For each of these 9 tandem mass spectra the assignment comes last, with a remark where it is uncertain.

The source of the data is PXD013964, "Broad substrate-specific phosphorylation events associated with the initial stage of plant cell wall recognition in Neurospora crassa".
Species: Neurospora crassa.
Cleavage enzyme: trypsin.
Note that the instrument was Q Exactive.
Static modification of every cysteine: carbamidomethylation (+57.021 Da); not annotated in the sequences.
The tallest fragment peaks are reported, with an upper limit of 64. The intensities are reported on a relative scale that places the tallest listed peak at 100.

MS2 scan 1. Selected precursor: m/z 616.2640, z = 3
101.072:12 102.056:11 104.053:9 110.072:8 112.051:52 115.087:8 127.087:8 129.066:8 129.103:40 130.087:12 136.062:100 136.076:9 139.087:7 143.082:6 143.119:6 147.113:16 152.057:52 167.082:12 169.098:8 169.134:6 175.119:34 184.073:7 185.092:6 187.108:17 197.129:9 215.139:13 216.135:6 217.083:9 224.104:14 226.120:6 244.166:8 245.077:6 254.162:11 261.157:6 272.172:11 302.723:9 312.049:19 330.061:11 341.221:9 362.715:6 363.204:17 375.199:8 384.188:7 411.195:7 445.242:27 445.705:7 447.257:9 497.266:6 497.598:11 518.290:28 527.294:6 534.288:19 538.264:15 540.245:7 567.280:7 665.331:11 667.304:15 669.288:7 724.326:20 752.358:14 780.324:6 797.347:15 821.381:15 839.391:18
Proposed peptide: [Gln->pyro-Glu]-QGSKS[Phospho]SEQLSSMSGGSVK (0.45); or [Gln->pyro-Glu]-QGSKSS[Phospho]EQLSSMSGGSVK (0.35)
The site of the modification is ambiguous.
Interpreted peaks (top candidate): {"101.072": "imm Q", "102.056": "imm E", "104.053": "imm M", "129.103": "y1-H2O", "130.087": "y1-NH3", "147.113": "y1", "187.108": "y4-NH3(2+)", "384.188": "b4", "411.195": "y9-H2O(2+)", "447.257": "y5", "534.288": "y6", "540.245": "b6-H3PO4", "665.331": "y7", "669.288": "b7-H3PO4", "752.358": "y8", "797.347": "b8-H3PO4", "821.381": "y9-H2O", "839.391": "y9"}

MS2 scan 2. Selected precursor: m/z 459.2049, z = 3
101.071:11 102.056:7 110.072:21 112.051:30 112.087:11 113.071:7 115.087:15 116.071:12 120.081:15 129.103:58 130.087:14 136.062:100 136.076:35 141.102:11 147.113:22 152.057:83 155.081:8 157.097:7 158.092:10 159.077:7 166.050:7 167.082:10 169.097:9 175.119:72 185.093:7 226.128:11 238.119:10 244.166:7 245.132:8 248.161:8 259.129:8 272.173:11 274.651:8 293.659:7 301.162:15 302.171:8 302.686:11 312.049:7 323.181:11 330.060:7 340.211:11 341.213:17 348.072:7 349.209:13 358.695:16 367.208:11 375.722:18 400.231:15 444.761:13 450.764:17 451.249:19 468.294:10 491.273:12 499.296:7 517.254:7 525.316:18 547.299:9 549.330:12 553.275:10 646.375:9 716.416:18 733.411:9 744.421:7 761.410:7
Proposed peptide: S[Phospho]RPQT[Phospho]PSLTTK (0.90)
Interpreted peaks: {"101.071": "imm Q", "112.087": "imm R-NH3", "116.071": "y2-NH3(2+)", "129.103": "y1-H2O", "130.087": "y1-NH3", "147.113": "y1", "226.128": "b2-H3PO4", "248.161": "y2", "323.181": "b3-H3PO4", "349.209": "y3", "549.330": "y5", "646.375": "y6"}

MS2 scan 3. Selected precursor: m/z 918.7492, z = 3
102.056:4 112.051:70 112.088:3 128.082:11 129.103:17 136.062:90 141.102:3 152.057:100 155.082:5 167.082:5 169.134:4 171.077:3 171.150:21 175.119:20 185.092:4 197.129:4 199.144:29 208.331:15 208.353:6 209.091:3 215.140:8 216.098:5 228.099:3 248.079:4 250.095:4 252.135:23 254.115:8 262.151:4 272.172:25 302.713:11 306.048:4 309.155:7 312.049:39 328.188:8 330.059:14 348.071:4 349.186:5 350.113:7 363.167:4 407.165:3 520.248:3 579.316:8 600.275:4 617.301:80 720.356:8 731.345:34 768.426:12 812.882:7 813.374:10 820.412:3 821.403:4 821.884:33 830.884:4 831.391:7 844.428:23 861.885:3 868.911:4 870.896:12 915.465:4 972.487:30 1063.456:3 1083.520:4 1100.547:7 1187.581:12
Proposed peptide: VVEPAT[Phospho]PSSDAGSSTTSQGALNPGNSSR (0.35); or VVEPATPSSDAGSS[Phospho]TTSQGALNPGNSSR (0.15); or VVEPATPSSDAGSST[Phospho]TSQGALNPGNSSR (0.10); or VVEPATPSSDAGS[Phospho]STTSQGALNPGNSSR (0.10)
The site of the modification is ambiguous.
Interpreted peaks (top candidate): {"102.056": "imm E", "112.088": "imm R-NH3", "171.150": "a2", "175.119": "y1", "199.144": "b2", "216.098": "int AGS", "262.151": "y2", "309.155": "y6(2+)", "328.188": "b3", "349.186": "y3", "350.113": "int PAT[Phospho]", "520.248": "y5", "579.316": "b6-H3PO4", "600.275": "y6-NH3", "617.301": "y6", "731.345": "y7", "844.428": "y8", "915.465": "y9", "972.487": "y10", "1083.520": "y11-NH3", "1100.547": "y11", "1187.581": "y12"}

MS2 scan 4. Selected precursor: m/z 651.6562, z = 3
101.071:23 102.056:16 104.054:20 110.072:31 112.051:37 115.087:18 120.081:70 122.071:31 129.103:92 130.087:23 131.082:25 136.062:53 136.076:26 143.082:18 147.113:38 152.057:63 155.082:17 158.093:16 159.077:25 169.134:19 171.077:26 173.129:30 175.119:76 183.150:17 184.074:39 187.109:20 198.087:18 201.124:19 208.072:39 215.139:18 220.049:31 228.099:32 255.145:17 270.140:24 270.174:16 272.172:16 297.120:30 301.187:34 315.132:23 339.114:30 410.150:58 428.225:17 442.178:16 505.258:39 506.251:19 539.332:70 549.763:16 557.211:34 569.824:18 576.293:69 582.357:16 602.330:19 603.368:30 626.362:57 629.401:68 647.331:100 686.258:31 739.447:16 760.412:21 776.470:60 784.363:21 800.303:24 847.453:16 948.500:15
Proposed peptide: KLS[Phospho]RDDSASSSLSPVAPR (0.25); or KLSRDDS[Phospho]ASSSLSPVAPR (0.25); or KLSRDDSASS[Phospho]SLSPVAPR (0.15); or KLSRDDSASSS[Phospho]LSPVAPR (0.15)
The site of the modification is ambiguous.
Interpreted peaks (top candidate): {"158.093": "y1-NH3", "175.119": "y1", "255.145": "y2-NH3", "272.172": "y2", "539.332": "y5", "626.362": "y6", "739.447": "y7"}

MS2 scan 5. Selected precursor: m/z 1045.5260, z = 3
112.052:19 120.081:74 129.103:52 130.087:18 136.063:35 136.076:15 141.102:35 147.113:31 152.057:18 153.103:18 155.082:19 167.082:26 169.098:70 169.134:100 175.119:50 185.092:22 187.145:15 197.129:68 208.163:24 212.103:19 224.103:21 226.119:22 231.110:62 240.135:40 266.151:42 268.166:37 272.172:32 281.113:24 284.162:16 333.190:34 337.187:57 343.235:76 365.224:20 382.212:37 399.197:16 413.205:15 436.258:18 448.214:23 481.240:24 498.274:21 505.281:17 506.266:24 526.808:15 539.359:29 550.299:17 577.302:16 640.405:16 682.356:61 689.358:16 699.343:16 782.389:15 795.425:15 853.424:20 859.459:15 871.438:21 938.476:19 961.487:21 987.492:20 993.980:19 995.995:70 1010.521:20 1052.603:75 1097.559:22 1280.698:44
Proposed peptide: S[Phospho]AVGSPFATAPAPAPAPVANPMPSVETPVPVK (0.45); or SAVGS[Phospho]PFATAPAPAPAPVANPMPSVETPVPVK (0.35); or SAVGSPFAT[Phospho]APAPAPAPVANPMPSVETPVPVK (0.05)
The site of the modification is ambiguous.
Interpreted peaks (top candidate): {"120.081": "imm F", "129.103": "y1-H2O", "130.087": "y1-NH3", "147.113": "y1", "240.135": "b3-H3PO4", "266.151": "int PAP", "268.166": "int APV", "284.162": "int PSV", "337.187": "int APAP", "343.235": "y3", "382.212": "int PVAN", "413.205": "int PSVE", "436.258": "int PAPVA", "481.240": "b6-H3PO4", "505.281": "int PAPAPA", "526.808": "y10(2+)", "539.359": "y5", "550.299": "int PAPVAN", "640.405": "y6", "689.358": "y13-NH3(2+)", "699.343": "b8-H3PO4", "871.438": "b10-H3PO4", "1052.603": "y10", "1280.698": "y12"}

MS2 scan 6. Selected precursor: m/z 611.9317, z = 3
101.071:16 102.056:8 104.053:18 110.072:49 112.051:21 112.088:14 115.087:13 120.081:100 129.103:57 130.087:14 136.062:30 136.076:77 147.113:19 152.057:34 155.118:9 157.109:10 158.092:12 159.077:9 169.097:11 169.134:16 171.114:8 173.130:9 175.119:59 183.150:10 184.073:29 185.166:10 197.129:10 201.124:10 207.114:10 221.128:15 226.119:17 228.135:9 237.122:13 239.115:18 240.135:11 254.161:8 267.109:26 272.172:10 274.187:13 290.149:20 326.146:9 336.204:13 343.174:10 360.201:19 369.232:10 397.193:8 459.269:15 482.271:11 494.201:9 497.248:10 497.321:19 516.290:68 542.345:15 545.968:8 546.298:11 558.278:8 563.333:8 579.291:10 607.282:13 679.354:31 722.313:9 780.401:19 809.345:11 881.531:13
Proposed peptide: HETGS[Phospho]IDSFTYGVANR (0.50); or HET[Phospho]GSIDSFTYGVANR (0.25); or HETGSIDS[Phospho]FTYGVANR (0.20)
The site of the modification is ambiguous.
Interpreted peaks (top candidate): {"102.056": "imm E", "110.072": "imm H", "112.088": "imm R-NH3", "120.081": "imm F", "136.076": "imm Y", "157.109": "y1-H2O", "158.092": "y1-NH3", "159.077": "int TG", "171.114": "int VA", "175.119": "y1", "228.135": "int GVA", "239.115": "a2", "267.109": "b2", "343.174": "y3-NH3", "360.201": "y3", "459.269": "y4", "494.201": "b5-H3PO4", "516.290": "y5", "607.282": "b6-H3PO4", "679.354": "y6", "722.313": "b7-H3PO4", "780.401": "y7", "809.345": "b8-H3PO4"}

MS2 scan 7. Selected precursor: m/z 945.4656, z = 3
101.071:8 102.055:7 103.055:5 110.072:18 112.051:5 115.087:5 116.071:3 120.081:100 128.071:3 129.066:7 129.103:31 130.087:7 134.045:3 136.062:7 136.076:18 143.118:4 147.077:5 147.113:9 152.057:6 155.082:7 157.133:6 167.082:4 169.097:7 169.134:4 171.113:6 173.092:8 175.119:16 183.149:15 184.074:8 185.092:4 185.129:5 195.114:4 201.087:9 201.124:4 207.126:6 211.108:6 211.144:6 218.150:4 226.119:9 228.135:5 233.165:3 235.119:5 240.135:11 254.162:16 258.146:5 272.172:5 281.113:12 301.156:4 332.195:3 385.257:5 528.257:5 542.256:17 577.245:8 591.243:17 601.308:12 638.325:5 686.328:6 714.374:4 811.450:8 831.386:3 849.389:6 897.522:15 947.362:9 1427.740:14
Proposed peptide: RPS[Phospho]FTDYPHIIPQETQSMQIPLR (0.50); or RPSFT[Phospho]DYPHIIPQETQSMQIPLR (0.40)
The site of the modification is ambiguous.
Interpreted peaks (top candidate): {"101.071": "imm Q", "102.055": "imm E", "110.072": "imm H", "120.081": "imm F", "136.076": "imm Y", "175.119": "y1", "183.149": "int IP-CO", "207.126": "int PH-CO", "211.144": "int IP", "226.119": "int PQ", "235.119": "int PH", "254.162": "b2", "385.257": "y3", "542.256": "b9-H3PO4(2+)", "591.243": "b9(2+)", "686.328": "b6-H3PO4", "714.374": "y12(2+)", "849.389": "b7-H3PO4", "947.362": "b7", "1427.740": "y12"}

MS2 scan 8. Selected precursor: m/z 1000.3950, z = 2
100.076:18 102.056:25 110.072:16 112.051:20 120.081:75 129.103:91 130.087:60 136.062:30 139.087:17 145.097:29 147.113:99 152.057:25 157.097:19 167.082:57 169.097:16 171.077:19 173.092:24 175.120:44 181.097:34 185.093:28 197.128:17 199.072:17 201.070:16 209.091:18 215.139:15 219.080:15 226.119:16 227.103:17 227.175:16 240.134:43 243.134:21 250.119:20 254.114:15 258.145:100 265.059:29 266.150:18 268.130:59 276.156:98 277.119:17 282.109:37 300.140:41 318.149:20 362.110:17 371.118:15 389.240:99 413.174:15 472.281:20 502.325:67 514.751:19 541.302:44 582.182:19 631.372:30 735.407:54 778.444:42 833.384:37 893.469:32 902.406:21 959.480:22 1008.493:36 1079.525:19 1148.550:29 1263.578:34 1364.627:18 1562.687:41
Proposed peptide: ATPS[Phospho]TTDS[Phospho]ADDFELLEK (0.60); or ATPST[Phospho]TDS[Phospho]ADDFELLEK (0.20); or AT[Phospho]PSTTDS[Phospho]ADDFELLEK (0.10)
The site of the modification is ambiguous.
Interpreted peaks (top candidate): {"102.056": "imm E", "120.081": "imm F", "129.103": "y1-H2O", "130.087": "y1-NH3", "145.097": "a2", "147.113": "y1", "173.092": "b2", "215.139": "int EL-CO", "227.175": "int LL", "243.134": "int EL", "258.145": "y2-H2O", "265.059": "int PS[Phospho]", "276.156": "y2", "277.119": "int FE", "389.240": "y3", "502.325": "y4", "582.182": "int PS[Phospho]TTD", "631.372": "y5", "778.444": "y6", "893.469": "y7", "1008.493": "y8", "1079.525": "y9", "1148.550": "y10-H3PO4", "1263.578": "y11-H3PO4", "1364.627": "y12-H3PO4"}

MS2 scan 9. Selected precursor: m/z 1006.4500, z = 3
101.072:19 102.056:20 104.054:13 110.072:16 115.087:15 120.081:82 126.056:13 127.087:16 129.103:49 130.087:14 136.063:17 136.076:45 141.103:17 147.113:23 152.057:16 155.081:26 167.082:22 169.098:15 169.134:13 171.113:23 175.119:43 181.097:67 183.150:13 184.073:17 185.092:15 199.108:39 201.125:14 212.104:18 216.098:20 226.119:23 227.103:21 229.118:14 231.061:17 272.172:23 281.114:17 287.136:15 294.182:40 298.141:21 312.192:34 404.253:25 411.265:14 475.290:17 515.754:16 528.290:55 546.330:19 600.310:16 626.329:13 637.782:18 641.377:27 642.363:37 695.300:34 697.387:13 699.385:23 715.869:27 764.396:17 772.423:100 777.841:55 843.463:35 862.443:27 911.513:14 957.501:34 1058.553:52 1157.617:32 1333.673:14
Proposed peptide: DDDS[Phospho]DSMTSSSVELPTIVTNAPEAASGLK (0.25); or DDDSDS[Phospho]MTSSSVELPTIVTNAPEAASGLK (0.25); or DDDSDSMTSSSVELPT[Phospho]IVTNAPEAASGLK (0.10); or DDDSDSMTS[Phospho]SSVELPTIVTNAPEAASGLK (0.05)
The site of the modification is ambiguous.
Interpreted peaks (top candidate): {"102.056": "imm E", "104.054": "imm M", "129.103": "y1-H2O", "130.087": "y1-NH3", "147.113": "y1", "216.098": "int ASG", "231.061": "b2", "287.136": "int TNA", "294.182": "int LPT-H2O", "298.141": "int APE", "312.192": "int LPT", "404.253": "y4", "411.265": "int PTIV", "475.290": "y5", "546.330": "y6", "772.423": "y8", "843.463": "y9", "957.501": "y10", "1058.553": "y11", "1157.617": "y12"}